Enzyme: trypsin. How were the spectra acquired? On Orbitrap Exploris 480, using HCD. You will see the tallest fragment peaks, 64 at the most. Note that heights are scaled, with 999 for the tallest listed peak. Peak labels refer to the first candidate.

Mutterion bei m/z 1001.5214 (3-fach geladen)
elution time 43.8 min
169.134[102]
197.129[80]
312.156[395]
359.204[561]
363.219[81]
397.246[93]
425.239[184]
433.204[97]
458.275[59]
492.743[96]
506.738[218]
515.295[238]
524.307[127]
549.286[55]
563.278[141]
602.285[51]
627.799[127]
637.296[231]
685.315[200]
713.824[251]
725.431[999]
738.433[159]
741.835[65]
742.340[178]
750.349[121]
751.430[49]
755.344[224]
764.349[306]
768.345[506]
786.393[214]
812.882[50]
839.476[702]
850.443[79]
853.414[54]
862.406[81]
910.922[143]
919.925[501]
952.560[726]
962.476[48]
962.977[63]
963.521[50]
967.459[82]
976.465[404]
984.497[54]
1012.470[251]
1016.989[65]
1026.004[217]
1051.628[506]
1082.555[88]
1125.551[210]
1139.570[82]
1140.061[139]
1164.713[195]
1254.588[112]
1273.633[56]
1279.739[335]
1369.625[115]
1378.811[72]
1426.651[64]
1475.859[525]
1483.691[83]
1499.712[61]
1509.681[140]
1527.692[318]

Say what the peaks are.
[(359.204, "y3+ +PSR"), (458.275, "y4+ +V"), (515.295, "y5+ +G"), (725.431, "y7+ +PL"), (363.219, "y7++"), (839.476, "y8+ +N"), (952.560, "y9+ +L"), (1051.628, "y10+ +V"), (1164.713, "y11+ +I"), (1279.739, "y12+ +D"), (1378.811, "y13+ +V"), (1475.859, "y14+ +P"), (738.433, "y14++"), (768.345, "b6+"), (433.204, "b7++ +P"), (1012.470, "b8+ +F"), (506.738, "b8++"), (1125.551, "b9+ +L"), (563.278, "b9++"), (1254.588, "b10+ +E"), (627.799, "b10++"), (1369.625, "b11+ +D"), (685.315, "b11++"), (1426.651, "b12+ +G"), (713.824, "b12++"), (1527.692, "b13+ +T"), (764.349, "b13++"), (812.882, "b14++ +P"), (862.406, "b15++ +V"), (919.925, "b16++ +D"), (976.465, "b17++ +I"), (1026.004, "b18++ +V"), (1139.570, "b20++ +LN"), (1509.681, "b13-H2O+"), (755.344, "b13-H2O++"), (910.922, "b16-H2O++"), (967.459, "b17-H2O++"), (1016.989, "b18-H2O++"), (169.134, "int(PV-CO)"), (197.129, "int(PV)"), (312.156, "int(PVD)"), (425.239, "int(PVDI)"), (524.307, "int(PVDIV)"), (602.285, "int(PFLED)")]

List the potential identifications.
VRHEDMPFLEDGTPVDIVLNPLGVPSR (0.99)

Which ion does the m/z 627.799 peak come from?
The signal at m/z 627.799 corresponds to b10++, namely the first 10 residues (VRHEDMPFLE), charge 2+.